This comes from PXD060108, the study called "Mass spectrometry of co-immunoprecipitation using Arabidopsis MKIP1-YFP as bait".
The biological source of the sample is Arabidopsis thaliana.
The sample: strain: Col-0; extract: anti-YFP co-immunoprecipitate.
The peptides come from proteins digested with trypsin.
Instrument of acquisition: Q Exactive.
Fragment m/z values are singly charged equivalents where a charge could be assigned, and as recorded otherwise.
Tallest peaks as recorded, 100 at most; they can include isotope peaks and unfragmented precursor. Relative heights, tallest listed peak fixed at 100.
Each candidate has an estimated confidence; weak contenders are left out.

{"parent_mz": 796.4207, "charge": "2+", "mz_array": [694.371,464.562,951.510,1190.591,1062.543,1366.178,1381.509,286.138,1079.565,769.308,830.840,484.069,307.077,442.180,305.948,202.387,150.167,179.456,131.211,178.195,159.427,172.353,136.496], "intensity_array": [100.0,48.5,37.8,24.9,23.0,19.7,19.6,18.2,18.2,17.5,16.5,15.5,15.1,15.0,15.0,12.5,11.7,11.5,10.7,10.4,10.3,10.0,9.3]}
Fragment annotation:
| m/z | ion |
|---|---|
| 694.371 | y6 |
| 951.510 | y9 |
| 1190.591 | y11-NH3 |
| 1062.543 | y10-NH3 |
| 286.138 | b3 |
| 1079.565 | y10 |
Putative IDs:
- DAVVQQGSLPIYSSK, very likely, 90%
Theoretical neutral mass: 1590.8253 Da
Precursor mass error: +0.9 ppm
Stretches of unproven order: D1-V3, V4-Q5, G7-L9, P10-K15